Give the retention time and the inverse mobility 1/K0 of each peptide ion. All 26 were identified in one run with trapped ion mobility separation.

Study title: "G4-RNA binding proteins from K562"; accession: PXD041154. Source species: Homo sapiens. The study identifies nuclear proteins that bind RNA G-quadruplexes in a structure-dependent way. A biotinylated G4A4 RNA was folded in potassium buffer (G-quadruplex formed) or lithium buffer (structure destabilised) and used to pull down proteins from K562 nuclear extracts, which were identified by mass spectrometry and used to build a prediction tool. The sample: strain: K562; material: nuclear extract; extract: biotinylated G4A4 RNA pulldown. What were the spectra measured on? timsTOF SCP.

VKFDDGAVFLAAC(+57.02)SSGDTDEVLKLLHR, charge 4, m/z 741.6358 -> 1/K0 0.987, RT 39.0 min
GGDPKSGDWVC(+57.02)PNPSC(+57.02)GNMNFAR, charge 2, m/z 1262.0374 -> 1/K0 1.235, RT 24.4 min
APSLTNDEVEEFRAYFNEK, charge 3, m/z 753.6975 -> 1/K0 0.976, RT 35.5 min
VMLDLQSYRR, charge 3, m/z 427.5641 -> 1/K0 0.741, RT 22.5 min
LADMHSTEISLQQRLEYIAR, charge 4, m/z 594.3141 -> 1/K0 0.842, RT 32.9 min
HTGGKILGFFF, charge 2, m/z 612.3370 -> 1/K0 0.899, RT 37.8 min
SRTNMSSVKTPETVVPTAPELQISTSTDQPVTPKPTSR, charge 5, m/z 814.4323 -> 1/K0 1.022, RT 23.5 min
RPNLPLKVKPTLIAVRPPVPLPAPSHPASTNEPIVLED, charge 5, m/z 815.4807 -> 1/K0 1.063, RT 30.3 min
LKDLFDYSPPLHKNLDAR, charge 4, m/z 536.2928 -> 1/K0 0.844, RT 24.4 min
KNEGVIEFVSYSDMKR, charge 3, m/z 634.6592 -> 1/K0 0.902, RT 24.7 min
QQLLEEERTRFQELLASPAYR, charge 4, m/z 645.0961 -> 1/K0 0.894, RT 34.5 min
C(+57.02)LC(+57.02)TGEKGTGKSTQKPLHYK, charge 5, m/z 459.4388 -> 1/K0 0.809, RT 8.2 min
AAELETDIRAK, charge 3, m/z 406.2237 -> 1/K0 0.721, RT 14.5 min
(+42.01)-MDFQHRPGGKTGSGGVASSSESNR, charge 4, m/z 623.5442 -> 1/K0 0.894, RT 14.5 min
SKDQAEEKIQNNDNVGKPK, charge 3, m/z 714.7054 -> 1/K0 0.926, RT 8.6 min
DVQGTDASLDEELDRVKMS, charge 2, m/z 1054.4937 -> 1/K0 1.262, RT 29.7 min
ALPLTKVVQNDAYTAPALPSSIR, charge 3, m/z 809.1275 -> 1/K0 1.082, RT 30.6 min
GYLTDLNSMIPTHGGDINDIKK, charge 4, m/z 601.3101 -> 1/K0 0.864, RT 30.6 min
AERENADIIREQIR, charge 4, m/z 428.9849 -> 1/K0 0.756, RT 16.4 min
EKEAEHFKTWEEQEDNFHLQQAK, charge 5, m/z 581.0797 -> 1/K0 0.875, RT 21.1 min
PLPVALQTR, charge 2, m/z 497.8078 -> 1/K0 0.829, RT 21.8 min
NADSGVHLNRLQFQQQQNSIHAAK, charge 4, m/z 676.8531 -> 1/K0 0.906, RT 17.8 min
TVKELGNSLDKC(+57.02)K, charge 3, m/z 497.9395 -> 1/K0 0.811, RT 12.3 min
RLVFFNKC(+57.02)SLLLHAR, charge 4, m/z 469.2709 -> 1/K0 0.767, RT 25.4 min
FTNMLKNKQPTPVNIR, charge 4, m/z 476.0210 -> 1/K0 0.834, RT 18.3 min
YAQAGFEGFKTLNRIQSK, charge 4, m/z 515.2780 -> 1/K0 0.809, RT 23.2 min